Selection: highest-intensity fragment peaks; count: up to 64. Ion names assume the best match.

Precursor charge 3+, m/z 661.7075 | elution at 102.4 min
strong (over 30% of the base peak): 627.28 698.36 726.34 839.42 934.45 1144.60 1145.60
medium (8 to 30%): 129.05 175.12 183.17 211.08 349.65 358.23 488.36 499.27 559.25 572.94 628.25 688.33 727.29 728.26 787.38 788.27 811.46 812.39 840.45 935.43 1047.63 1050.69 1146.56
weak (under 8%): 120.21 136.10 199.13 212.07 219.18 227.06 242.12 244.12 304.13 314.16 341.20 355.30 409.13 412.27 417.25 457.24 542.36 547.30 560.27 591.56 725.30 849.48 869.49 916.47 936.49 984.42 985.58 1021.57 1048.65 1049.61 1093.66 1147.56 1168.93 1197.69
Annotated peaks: 1144.60 = y10, 726.34 = b7, 1145.60 = y10+i, 839.42 = b8, 934.45 = y8, 627.28 = b6, 698.36 = a7, 787.38 = y7, 727.29 = b7+i, 935.43 = y8+i, 688.33 = y6, 559.25 = y5, 811.46 = a8, 499.27 = b5, 572.94 = y10²⁺, 788.27 = y7+i, 628.25 = b6+i, 1047.63 = y9, 175.12 = y1, 488.36 = y4, 417.25 = y3, 136.10 = b3²⁺, 1048.65 = y9+i, 1049.61 = b10, 314.16 = b6²⁺, 304.13 = y2, 560.27 = y5+i, 916.47 = y8-H2O
Candidates, best first: {"GRGIDQVIPLFVEAALER": 0.99}
Formula: C89H147N25O26; Mass error: +2.9 ppm; Explained intensity: 70%; Measured neutral mass: 1982.101 Da

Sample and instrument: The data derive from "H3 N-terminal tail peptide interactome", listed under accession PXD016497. The sample material stems from Xenopus laevis. The sample: material: egg extract; extract: biotinylated H3.3 N-terminal tail peptide pull-down, streptavidin beads. The peptides come from proteins digested with trypsin. Peptides were fragmented with HCD and the spectra were recorded on Orbitrap Fusion. MS2 resolution: low (0.5 m/z tolerance).